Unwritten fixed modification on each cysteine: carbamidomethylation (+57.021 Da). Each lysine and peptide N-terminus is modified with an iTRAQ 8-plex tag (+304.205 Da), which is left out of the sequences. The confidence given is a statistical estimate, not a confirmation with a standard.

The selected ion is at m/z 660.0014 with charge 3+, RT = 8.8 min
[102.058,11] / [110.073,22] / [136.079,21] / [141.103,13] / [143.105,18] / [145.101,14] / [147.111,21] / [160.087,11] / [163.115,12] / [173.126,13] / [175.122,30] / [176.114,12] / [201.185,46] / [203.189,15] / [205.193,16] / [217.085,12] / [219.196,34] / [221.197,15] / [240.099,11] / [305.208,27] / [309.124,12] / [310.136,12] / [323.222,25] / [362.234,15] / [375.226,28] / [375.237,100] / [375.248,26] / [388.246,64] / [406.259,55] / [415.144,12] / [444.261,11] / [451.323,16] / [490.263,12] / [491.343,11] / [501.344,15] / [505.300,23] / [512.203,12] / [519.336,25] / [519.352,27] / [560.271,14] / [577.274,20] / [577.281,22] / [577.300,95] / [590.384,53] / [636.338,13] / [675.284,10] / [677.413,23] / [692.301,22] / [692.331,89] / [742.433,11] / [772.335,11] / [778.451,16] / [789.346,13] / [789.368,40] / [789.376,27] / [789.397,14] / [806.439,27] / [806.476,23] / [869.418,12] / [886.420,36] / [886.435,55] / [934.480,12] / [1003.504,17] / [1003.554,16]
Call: TIASEQSAPPN[+0.9840]SN[+0.9840]SIR (prob. 99%)
Modified residues: deamidation on N11 and deamidation on N13
Calculated mass: 1976.9958 Da
Precursor mass error: -6.8 ppm
Backbone bonds with an ion: 10 of 15
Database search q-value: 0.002
Species: Arachis hypogaea
Measured neutral mass: 1976.982 Da
Fragment assignments:
375.24: y3
406.26: b1
490.26: y4
491.34: a2
501.34: b2-H2O
512.20: internal PPN[+0.9840]SN[+0.9840]
519.35: b2
560.27: y5-NH3
577.30: y5
590.38: b3
675.28: y6-NH3
677.41: b4
692.33: y6
772.34: y7-NH3
789.38: y7
886.42: y8
1003.55: b7-H2O

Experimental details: The origin of the sample is Arachis hypogaea. The sample: run type: fraction series; material: shell; extract: high-pH reversed-phase peptide fraction; itraq channels: mixed treatment conditions. The proteins underwent trypsin digestion. Instrument | TripleTOF 5600.